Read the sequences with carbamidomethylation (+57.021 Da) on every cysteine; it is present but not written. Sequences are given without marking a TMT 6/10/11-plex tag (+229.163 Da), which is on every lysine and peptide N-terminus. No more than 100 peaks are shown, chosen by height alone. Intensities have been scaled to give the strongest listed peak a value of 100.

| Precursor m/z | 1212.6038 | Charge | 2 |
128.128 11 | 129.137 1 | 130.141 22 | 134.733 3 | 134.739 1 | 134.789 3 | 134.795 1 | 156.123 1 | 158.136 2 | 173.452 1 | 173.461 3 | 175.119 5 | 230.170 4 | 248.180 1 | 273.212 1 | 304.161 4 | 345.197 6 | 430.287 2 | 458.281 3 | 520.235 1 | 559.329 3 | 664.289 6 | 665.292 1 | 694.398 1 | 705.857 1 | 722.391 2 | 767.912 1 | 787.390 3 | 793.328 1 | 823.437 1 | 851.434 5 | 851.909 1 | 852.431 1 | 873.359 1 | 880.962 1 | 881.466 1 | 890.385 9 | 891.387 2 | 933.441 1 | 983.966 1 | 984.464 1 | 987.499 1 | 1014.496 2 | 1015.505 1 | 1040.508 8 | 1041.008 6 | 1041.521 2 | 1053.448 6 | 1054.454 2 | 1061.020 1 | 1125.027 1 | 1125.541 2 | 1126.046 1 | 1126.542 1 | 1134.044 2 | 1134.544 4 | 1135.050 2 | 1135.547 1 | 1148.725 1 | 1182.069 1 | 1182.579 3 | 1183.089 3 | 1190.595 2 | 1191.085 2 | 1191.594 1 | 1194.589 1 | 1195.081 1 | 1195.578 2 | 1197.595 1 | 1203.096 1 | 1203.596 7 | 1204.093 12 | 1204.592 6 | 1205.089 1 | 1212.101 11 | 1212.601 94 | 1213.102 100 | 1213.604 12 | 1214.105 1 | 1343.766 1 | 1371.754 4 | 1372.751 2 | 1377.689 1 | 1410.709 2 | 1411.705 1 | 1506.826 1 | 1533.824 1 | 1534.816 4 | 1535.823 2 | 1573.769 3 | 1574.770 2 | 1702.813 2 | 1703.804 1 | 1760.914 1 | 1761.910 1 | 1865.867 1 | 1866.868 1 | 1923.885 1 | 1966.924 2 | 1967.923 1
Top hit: DITYEYKYPEGSSEER (confidence 0.99)
Elemental formula: C102[13C]8H164N22[15N]2O37
Precursor error: +1.3 ppm
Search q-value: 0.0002
Source protein: Protein-glutamine gamma-glutamyltransferase 4 (TGM4, P49221)
Location: 433-448
Observed mass: 2423.193 Da
Marked peaks: 175.119 y1 | 304.161 y2 | 520.235 y4 | 664.289 y6 | 793.328 y7 | 890.385 y8 | 1053.448 y9 | 1410.709 y10 | 705.857 y10^2 | 1573.769 y11 | 787.390 y11^2 | 1702.813 y12 | 851.909 y12^2 | 1865.867 y13 | 933.441 y13^2 | 1966.924 y14 | 983.966 y14^2 | 1040.508 y15^2 | 345.197 b1 | 458.281 b2 | 559.329 b3 | 722.391 b4 | 851.434 b5 | 1014.496 b6 | 1371.754 b7 | 1534.816 b8 | 767.912 b8^2 | 1760.914 b10 | 880.962 b10^2 | 1061.020 b14^2 | 1125.541 b15^2 | 873.359 y8-NH3 | 987.499 b13-H2O^2 | 430.287 a2 | 694.398 a4 | 823.437 a5 | 1343.766 a7 | 1506.826 a8 | 1203.596 parent-H2O^2 | 1204.093 parent-NH3^2 | 1212.601 parent^2 | 230.170 intact tag | 128.128 reporter ion | 129.137 reporter ion | 130.141 reporter ion | 665.292 y6 M+1 | 852.431 b5 M+1 | 881.466 b10^2 M+1 | 891.387 y8 M+1 | 984.464 y14^2 M+1 | 1015.505 b6 M+1 | 1041.008 y15^2 M+1 | 1054.454 y9 M+1 | 1126.046 b15^2 M+1 | 1126.542 b15^2 M+2 | 1204.592 parent-NH3^2 M+1 | 1205.089 parent-NH3^2 M+2 | 1213.102 parent^2 M+1 | 1213.604 parent^2 M+2 | 1214.105 parent^2 M+3 | 1372.751 b7 M+1 | 1411.705 y10 M+1 | 1535.823 b8 M+1 | 1574.770 y11 M+1 | 1703.804 y12 M+1 | 1761.910 b10 M+1 | 1866.868 y13 M+1 | 1967.923 y14 M+1

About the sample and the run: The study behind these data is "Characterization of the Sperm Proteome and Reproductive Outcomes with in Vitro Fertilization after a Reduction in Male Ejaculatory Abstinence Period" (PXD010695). The specimen is from Homo sapiens. Sample details: material: sperm from semen; clinical group: normal. Enzyme used for proteolysis: trypsin. Fragmentation: HCD; instrument: Orbitrap Fusion.